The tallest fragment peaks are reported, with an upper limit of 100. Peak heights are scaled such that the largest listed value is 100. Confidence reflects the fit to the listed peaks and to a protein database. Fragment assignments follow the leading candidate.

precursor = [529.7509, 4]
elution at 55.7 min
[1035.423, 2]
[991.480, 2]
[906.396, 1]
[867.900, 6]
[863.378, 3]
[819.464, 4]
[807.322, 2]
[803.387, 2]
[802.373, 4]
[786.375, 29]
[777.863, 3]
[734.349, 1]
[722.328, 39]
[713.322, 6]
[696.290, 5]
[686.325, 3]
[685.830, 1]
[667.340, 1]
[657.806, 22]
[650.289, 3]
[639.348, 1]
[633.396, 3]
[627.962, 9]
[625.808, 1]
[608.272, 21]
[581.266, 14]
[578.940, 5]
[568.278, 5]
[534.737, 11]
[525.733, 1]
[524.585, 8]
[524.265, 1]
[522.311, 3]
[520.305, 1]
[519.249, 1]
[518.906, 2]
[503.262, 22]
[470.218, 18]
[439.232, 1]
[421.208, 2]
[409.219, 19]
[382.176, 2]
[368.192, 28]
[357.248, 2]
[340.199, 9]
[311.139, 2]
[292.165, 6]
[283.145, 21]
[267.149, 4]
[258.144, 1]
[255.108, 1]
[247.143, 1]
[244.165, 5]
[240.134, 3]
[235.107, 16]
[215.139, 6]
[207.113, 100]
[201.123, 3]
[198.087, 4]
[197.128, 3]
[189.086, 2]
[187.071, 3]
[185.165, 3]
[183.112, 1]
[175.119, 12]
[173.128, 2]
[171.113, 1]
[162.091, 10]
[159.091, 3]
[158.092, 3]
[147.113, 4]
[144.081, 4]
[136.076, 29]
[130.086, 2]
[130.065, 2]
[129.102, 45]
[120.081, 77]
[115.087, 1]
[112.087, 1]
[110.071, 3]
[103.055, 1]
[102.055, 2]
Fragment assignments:
175.12 y1
409.22 y3
581.27 y5
696.29 y6
470.22 y8(2+)
534.74 y9(2+)
608.27 y10(2+)
657.81 y11(2+)
722.33 y12(2+)
786.38 y13(2+)
524.59 y13(3+)
867.90 y14(2+)
578.94 y14(3+)
627.96 y15(3+)
235.11 b2
382.18 b3
802.37 b6
158.09 y1-NH3
525.73 y9-H2O(2+)
713.32 y12-H2O(2+)
777.86 y13-NH3(2+)
207.11 a2
240.13 internal KE-H2O
247.14 internal VF
258.14 internal KE
283.15 internal FY-CO
292.17 internal YK
311.14 internal FY
421.21 internal YKE
439.23 internal FYK
568.28 internal FYKE
102.06 imm. E
112.09 imm. R-NH3
120.08 imm. F
136.08 imm. Y
What it could be:
* SFFYKEVFESRN[Deamidated]GDYAR | 0.99
Modified residues: deamidation on N12
Chemical formula: C97H134N24O30
Calculated monoisotopic mass: 2114.9698 Da
Protein: A-kinase anchor protein 3 (AKAP3, O75969)
Residues: 239-255
Precursor neutral mass: 2114.974 Da
Residues the ladder does not order: S1-F2, S10-R11, G13-D14, Y15-A16

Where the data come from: Source organism: Homo sapiens. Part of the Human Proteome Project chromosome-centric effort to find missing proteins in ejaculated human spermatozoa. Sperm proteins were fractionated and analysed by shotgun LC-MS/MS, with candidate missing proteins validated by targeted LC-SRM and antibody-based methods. The sample: material: ejaculated spermatozoa. Proteolytic enzyme: trypsin. Fragmented using HCD.